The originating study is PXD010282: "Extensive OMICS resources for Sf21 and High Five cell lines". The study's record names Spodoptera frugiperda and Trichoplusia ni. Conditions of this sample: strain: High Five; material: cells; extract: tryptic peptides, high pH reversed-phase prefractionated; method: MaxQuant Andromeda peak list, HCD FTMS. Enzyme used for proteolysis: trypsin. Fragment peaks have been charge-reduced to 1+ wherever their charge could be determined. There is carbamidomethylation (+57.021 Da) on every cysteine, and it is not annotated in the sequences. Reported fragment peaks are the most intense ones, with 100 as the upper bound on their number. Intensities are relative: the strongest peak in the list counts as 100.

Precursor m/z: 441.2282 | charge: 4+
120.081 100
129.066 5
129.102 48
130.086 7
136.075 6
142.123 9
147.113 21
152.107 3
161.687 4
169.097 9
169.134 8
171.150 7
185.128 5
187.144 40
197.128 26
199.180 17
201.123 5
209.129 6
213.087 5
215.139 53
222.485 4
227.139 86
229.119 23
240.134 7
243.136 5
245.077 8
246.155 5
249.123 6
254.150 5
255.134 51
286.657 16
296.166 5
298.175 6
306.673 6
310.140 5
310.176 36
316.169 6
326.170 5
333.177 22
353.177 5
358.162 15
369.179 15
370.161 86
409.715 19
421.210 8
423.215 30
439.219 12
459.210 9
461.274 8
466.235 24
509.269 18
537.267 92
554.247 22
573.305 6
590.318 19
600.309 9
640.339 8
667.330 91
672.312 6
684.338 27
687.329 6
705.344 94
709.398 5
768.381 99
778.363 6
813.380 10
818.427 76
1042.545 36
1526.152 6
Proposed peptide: EEKPAFEIIDEKGEK, probability 90%
Elemental formula: C78H124N18O28; Calculated monoisotopic mass: 1760.8832 Da; Precursor error: +0.3 ppm; Matched intensity: 55%; Bonds covered: 6 of 14; Neutral mass: 1760.884 Da
Peak annotations: 120.081 -> F immonium, 129.102 -> y1-H2O, 130.086 -> y1-NH3, 147.113 -> y1, 169.097 -> int(PA), 201.123 -> int(ID-CO), 215.139 -> int(EI-CO), 229.119 -> int(ID), 243.136 -> int(EI), 245.077 -> int(DE), 286.657 -> y5-H2O^2+, 316.169 -> int(PAF), 333.177 -> y3, 353.177 -> y6^2+, 358.162 -> int(IDE), 369.179 -> b3-H2O, 370.161 -> b3-NH3, 409.715 -> y7^2+, 461.274 -> y4, 466.235 -> b4-H2O, 537.267 -> b5-H2O, 590.318 -> y5, 684.338 -> b6-H2O, 687.329 -> y6-H2O, 705.344 -> y6, 813.380 -> b7-H2O, 818.427 -> y7, 1042.545 -> y9-H2O